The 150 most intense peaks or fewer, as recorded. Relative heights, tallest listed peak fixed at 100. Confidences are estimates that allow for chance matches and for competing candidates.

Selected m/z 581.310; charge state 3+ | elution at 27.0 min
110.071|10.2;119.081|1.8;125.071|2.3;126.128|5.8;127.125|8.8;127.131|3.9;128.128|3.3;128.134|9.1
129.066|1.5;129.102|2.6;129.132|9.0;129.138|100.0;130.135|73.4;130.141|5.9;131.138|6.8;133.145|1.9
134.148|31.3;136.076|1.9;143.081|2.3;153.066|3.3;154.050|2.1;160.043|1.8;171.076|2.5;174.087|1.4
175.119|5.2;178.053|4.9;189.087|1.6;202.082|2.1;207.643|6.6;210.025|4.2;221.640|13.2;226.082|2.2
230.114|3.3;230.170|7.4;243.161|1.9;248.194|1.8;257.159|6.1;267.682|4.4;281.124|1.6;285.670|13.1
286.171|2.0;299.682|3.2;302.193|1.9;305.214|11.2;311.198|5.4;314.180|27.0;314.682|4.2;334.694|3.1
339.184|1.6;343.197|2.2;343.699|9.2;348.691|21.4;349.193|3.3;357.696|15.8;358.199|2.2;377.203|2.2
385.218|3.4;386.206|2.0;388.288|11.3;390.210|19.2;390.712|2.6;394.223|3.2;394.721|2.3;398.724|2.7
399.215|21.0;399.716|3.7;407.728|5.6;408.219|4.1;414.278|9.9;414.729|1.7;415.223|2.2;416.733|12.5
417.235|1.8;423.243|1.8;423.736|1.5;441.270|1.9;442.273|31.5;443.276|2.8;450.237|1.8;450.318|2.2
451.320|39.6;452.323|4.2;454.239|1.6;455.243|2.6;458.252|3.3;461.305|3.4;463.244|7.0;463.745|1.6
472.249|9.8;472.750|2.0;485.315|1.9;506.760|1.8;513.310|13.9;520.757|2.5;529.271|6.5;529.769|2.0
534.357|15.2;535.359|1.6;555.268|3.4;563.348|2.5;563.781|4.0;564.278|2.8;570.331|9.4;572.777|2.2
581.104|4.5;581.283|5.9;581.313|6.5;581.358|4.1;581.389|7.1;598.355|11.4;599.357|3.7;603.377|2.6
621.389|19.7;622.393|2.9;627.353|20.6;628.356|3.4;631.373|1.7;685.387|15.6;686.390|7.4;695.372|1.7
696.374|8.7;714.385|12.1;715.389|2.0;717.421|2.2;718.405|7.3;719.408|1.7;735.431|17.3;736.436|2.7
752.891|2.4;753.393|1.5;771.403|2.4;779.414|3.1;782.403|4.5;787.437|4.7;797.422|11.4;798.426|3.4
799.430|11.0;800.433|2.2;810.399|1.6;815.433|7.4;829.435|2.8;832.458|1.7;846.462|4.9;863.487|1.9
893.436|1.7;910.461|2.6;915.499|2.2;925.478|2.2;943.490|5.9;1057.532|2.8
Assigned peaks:
451.320 → y(1) +K(tmtpro)
598.355 → y(2) +M(ox)
299.682 → y(2)^2
685.387 → y(3) +S
343.197 → y(3)^2
799.430 → y(4) +N
442.273 → b(1) +(tmtpro)-H
221.640 → b(1)^2
513.310 → b(2) +A
257.159 → b(2)^2
570.331 → b(3) +G
285.670 → b(3)^2
627.353 → b(4) +G
314.180 → b(4)^2
714.385 → b(5) +S
357.696 → b(5)^2
815.433 → b(6) +T
408.219 → b(6)^2
943.490 → b(7) +Q
472.249 → b(7)^2
1057.532 → b(8) +N
529.271 → b(8)^2
534.357 → y(2)-CH4SO
267.682 → y(2)-CH4SO^2
621.389 → y(3)-CH4SO
311.198 → y(3)-CH4SO^2
735.431 → y(4)-CH4SO
782.403 → y(4)-NH3
863.487 → y(5)-CH4SO
910.461 → y(5)-NH3
455.243 → y(5)-H2O^2
696.374 → b(5)-H2O
348.691 → b(5)-H2O^2
797.422 → b(6)-H2O
399.215 → b(6)-H2O^2
925.478 → b(7)-H2O
463.244 → b(7)-H2O^2
520.757 → b(8)-NH3^2
563.781 → b(9)-H2O^2
414.278 → a(1)
485.315 → a(2)
599.357 → a(4)
686.390 → a(5)
787.437 → a(6)
915.499 → a(7)
581.313 → parent^3
129.066 → int(AG)
171.076 → int(ST-H2O)
174.087 → int(NS-CO)
189.087 → int(ST)
202.082 → int(NS)
230.114 → int(TQ)
110.071 → imm H
305.214 → cleaved tag
126.128 → reporter
127.125 → reporter
127.131 → reporter
128.128 → reporter
128.134 → reporter
129.132 → reporter
129.138 → reporter
130.135 → reporter
130.141 → reporter
131.138 → reporter
133.145 → reporter
134.148 → reporter
286.171 → b(3)^2 13C
314.682 → b(4)^2 13C
349.193 → b(5)-H2O^2 13C
358.199 → b(5)^2 13C
399.716 → b(6)-H2O^2 13C
443.276 → b(1) 13C
452.323 → y(1) 13C
463.745 → b(7)-H2O^2 13C
472.750 → b(7)^2 13C
529.769 → b(8)^2 13C
535.359 → y(2)-CH4SO 13C
564.278 → b(9)-H2O^2 13C
622.393 → y(3)-CH4SO 13C
628.356 → b(4) 13C
715.389 → b(5) 13C
736.436 → y(4)-CH4SO 13C
798.426 → b(6)-H2O 13C
800.433 → y(4) 13C
Candidate: (tmtpro)-HAGGSTQNSM(ox)K(tmtpro) - 0.99
Formula: C59[13C]14H122N18[15N]4O24S; Calculated monoisotopic mass: 1740.9074 Da; Bonds covered: 10 of 10; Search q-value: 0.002; From protein: Adenosine kinase (Adk, P55264); Protein positions: 77-87; Precursor neutral mass: 1740.908 Da; Peptide ends: one end was not made by the enzyme

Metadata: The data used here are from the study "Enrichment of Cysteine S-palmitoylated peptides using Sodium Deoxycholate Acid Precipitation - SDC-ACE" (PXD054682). Species in the dataset: Acyrthosiphon pisum and Mus musculus. The sample: material: tissue membrane protein fraction (pooled TMT mix of six tissues); tmt channels: kidney, heart, brain, liver, brown adipose tissue, white adipose tissue (2 replicates each), tissue mixture; extract: SDC-ACE enriched de-palmitoylated peptides; method: TMTpro labelling, high pH RP fractionation, Orbitrap Exploris 480, HCD; fraction: high pH fraction 04. Digestion enzyme: trypsin. Fragmentation = HCD.